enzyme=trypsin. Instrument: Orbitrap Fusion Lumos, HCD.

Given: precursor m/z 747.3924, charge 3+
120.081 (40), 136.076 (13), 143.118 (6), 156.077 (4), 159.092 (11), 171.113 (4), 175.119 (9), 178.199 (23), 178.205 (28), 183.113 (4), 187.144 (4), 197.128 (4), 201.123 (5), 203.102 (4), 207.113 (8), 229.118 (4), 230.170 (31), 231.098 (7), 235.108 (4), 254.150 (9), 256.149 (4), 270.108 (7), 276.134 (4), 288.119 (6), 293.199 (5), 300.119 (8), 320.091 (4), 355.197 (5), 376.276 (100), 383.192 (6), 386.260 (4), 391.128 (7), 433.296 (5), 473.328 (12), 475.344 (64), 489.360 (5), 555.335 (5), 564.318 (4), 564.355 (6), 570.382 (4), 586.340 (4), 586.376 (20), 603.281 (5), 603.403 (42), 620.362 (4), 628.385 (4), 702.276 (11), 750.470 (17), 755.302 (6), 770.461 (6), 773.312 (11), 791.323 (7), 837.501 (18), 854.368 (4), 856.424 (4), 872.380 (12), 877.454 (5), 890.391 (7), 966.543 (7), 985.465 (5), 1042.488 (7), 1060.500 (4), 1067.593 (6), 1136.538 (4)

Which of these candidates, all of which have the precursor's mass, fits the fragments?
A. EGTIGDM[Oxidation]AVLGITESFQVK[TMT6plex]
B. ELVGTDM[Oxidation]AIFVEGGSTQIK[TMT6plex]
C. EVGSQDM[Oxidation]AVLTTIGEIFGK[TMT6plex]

A
b and y ions matched to peaks: 11 for A, 2 for B and 3 for C.

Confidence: 99%
Assigned peaks: 376.276 (y(1)) | 475.344 (y(2)) | 603.403 (y(3)) | 120.081 (immonium F) | 230.170 (cleaved tag) | 586.376 (y(3)-NH3) | 837.501 (y(5)) | 750.470 (y(4)) | 872.380 (b(9)-H2O) | 773.312 (b(8)-H2O) | 702.276 (b(7)-H2O) | 207.113 (SF-CO internal) | 391.128 (GDM[Oxidation]A internal) | 231.098 (TE internal) | 1042.488 (b(11)-H2O) | 890.391 (b(9)) | 791.323 (b(8)) | 270.108 (b(3)-H2O) | 966.543 (y(6)) | 383.192 (b(4)-H2O) | 288.119 (b(3)) | 1067.593 (y(7)) | 143.118 (IG-CO internal) | 985.465 (b(10)-H2O) | 1060.500 (b(11)) | 235.108 (SF internal) | 171.113 (IG internal) | 320.091 (GDM[Oxidation] internal) | 276.134 (FQ internal) | 203.102 (TE-CO internal)